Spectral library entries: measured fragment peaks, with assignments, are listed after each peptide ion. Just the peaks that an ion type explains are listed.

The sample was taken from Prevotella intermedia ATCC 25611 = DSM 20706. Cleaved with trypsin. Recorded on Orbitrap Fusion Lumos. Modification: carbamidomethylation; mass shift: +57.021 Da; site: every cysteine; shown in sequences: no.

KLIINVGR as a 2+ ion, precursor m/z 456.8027
84.080 56 imm K-NH3
86.096 13 imm L/I
101.107 10 a1
112.087 2 imm R-NH3
158.092 2 y1-NH3
175.119 8 y1
186.124 2 int NV-CO
199.180 6 int LI-CO
214.119 2 int NV
214.191 3 a2
215.114 2 y2-NH3
224.176 8 b2-H2O
225.160 7 b2-NH3
227.175 4 int LI
228.134 3 int IN
232.141 3 y2
242.186 8 b2
314.183 3 y3-NH3
327.202 2 int INV
327.275 3 a3
331.209 4 y3
337.260 6 b3-H2O
338.244 3 b3-NH3
341.218 5 int IIN
355.271 6 b3
428.225 4 y4-NH3
440.286 2 int IINV
440.361 2 a4
445.252 20 y4
447.799 1 parent-H2O++
448.291 4 parent-NH3++
468.355 2 b4
541.310 2 y5-NH3
558.336 57 y5
654.393 2 y6-NH3
671.420 100 y6
767.478 1 y7-NH3
784.504 61 y7
Confidence in the match: 0.99